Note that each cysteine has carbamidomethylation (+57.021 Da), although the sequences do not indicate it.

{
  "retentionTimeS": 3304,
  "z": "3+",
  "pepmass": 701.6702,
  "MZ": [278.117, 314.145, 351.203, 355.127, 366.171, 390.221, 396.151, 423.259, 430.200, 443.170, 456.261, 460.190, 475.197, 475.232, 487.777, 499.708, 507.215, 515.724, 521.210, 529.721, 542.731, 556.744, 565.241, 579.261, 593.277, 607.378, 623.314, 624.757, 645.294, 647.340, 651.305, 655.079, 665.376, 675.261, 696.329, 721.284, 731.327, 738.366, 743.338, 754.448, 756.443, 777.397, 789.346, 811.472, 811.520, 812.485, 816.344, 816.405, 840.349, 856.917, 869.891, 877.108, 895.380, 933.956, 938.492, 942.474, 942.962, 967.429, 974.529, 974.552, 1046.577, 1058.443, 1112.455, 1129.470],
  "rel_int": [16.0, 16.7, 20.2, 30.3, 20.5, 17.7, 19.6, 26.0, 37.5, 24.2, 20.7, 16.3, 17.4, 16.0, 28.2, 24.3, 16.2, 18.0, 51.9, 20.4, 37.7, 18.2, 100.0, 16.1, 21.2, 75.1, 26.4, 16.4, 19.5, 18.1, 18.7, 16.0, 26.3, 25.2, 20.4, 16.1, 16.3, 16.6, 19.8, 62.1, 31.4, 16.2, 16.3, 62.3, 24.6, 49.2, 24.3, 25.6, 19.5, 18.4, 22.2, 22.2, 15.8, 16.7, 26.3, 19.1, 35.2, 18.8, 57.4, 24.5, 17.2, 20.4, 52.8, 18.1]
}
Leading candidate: GYGLCHGAAGNAYGFLALYK (prob. 0.90)
Modifications: only the fixed ones
Chemical formula: C97H139N25O26S
Error: -7.4 ppm
Matched intensity: 38%
Precursor neutral mass: 2101.989 Da
Fragment assignments: 278.12: b3; 314.15: internal-AAGN; 423.26: y3; 487.78: y8++; 521.21: b11-NH3++; 529.72: b11++; 565.24: b12++; 607.38: y5; 754.45: y6; 811.47: y7; 816.34: b8; 856.92: y16++; 974.53: y8; 1058.44: b11; 1112.46: b12-NH3; 1129.47: b12

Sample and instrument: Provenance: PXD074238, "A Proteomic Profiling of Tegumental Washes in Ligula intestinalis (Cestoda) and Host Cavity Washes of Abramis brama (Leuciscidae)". Sample conditions: extract: PBS wash with protease inhibitors. Peptides were produced with trypsin as the protease. Instrument of acquisition: timsTOF Pro.